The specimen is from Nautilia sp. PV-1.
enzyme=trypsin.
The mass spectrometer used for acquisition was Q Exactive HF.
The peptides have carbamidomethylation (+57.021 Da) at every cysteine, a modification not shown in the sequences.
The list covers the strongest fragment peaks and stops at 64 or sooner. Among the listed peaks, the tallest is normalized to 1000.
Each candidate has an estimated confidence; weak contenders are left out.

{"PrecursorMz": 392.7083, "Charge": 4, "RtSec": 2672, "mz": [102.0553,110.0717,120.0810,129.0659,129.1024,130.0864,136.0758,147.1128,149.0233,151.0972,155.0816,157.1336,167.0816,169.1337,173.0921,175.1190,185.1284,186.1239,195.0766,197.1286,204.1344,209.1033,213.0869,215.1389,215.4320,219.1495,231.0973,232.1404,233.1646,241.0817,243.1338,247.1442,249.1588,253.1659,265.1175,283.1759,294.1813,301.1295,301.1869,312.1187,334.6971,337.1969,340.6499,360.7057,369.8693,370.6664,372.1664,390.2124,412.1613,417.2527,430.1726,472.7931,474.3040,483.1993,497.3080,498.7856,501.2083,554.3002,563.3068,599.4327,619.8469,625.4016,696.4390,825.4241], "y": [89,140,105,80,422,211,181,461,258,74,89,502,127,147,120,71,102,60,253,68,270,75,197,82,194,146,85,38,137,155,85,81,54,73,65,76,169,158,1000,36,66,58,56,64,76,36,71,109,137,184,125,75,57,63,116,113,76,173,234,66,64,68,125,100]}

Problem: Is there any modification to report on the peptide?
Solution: No modification to report.

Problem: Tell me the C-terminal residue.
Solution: Lysine, i.e. K.

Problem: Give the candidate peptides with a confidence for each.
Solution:
- EEALEYHAKPVPGK [0.99]

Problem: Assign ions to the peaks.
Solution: 147.11 [y1]; 204.13 [y2]; 301.19 [y3]; 151.10 [y3²⁺]; 497.31 [y5]; 249.16 [y5²⁺]; 625.40 [y6]; 696.44 [y7]; 417.25 [y8²⁺]; 498.79 [y9²⁺]; 563.31 [y10²⁺]; 619.85 [y11²⁺]; 129.10 [y1-H2O]; 130.09 [y1-NH3]; 186.12 [y2-H2O]; 283.18 [y3-H2O]; 554.30 [y10-H2O²⁺]; 241.08 [b2-H2O]; 312.12 [b3-H2O]; 102.06 [a1]; 231.10 [a2]; 155.08 [internal PG]; 157.13 [internal AL-CO]; 169.13 [internal PV-CO]; 185.13 [internal AL]; 197.13 [internal PV]; 209.10 [internal HA]; 215.14 [internal LE-CO]; 243.13 [internal LE]; 294.18 [internal PVP]; 301.13 [internal YH]; 337.20 [internal HAK]; 372.17 [internal YHA]; 412.16 [internal EYH-H2O]; 430.17 [internal EYH]; 501.21 [internal EYHA]; 110.07 [imm(H)]; 136.08 [imm(Y)]

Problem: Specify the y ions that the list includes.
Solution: y1, y2, y3, y5, y6, y7, y8, y9, y10 and y11.